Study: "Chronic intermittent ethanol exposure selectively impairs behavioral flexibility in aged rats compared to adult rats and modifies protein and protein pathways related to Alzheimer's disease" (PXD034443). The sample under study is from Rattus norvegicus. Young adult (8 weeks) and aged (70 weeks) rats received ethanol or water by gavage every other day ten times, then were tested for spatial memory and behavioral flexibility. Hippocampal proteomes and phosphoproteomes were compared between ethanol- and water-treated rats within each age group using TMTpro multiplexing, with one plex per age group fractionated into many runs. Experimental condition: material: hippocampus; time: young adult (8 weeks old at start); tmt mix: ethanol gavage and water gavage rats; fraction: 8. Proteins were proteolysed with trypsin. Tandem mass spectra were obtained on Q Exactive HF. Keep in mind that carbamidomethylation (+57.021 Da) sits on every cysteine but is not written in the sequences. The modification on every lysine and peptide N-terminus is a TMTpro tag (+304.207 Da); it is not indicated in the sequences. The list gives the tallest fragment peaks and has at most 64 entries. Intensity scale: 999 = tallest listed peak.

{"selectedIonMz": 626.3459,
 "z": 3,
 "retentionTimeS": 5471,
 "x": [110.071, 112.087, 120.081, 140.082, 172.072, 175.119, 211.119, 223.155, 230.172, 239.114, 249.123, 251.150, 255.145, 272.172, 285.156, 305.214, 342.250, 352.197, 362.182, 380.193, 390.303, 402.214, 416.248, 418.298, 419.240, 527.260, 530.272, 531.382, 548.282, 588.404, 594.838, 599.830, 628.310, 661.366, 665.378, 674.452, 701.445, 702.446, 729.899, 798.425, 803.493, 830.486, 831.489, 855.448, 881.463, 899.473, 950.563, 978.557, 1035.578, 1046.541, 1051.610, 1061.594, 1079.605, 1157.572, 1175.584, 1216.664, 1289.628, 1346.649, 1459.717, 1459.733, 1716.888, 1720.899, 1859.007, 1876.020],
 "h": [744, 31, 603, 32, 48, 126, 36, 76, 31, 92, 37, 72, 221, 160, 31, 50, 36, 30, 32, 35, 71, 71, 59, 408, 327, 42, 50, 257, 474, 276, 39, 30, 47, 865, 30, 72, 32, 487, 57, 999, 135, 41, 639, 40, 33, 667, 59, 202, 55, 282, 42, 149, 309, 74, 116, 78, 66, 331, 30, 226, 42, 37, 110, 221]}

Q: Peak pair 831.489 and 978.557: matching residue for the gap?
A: It works out to 147.068, which fits phenylalanine (F) (residue mass 147.068).

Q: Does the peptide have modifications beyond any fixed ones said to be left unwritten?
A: No, nothing to report.

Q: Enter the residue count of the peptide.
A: 13 residues long.

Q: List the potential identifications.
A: LLGNEFTHLEFPR
ID confidence: 99%

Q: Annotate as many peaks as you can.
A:
110.071: Imm-H
112.087: Imm-R-NH3
120.081: Imm-F
172.072: GN internal
175.119: y1
211.119: TH-CO internal
223.155: HL-CO internal
239.114: TH internal
249.123: FT internal
251.150: HL internal
255.145: y2-NH3
272.172: y2
285.156: LGN internal
305.214: cleaved tag
352.197: THL internal
362.182: HLE-H2O internal
380.193: HLE internal
390.303: a1
402.214: y3-NH3
418.298: b1
419.240: y3
527.260: HLEF internal
530.272: y4-H2O
531.382: b2
548.282: y4
588.404: b3
599.830: b8-H2O²⁺
661.366: y5
665.378: b9²⁺
674.452: a4
702.446: b4
729.899: b10²⁺
798.425: y6
803.493: a5
831.489: b5
881.463: y7-H2O
899.473: y7
950.563: a6
978.557: b6
1046.541: y8
1051.610: a7
1061.594: b7-H2O
1079.605: b7
1157.572: y9-H2O
1175.584: y9
1216.664: b8
1289.628: y10
1346.649: y11
1459.733: y12

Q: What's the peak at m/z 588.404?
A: m/z 588.404 is due to b3, that is, the first 3 residues (LLG), charge 1+.

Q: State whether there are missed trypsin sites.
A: No site was missed.

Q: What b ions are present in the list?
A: b1, b2, b3, b4, b5, b6, b7, b8, b9 and b10.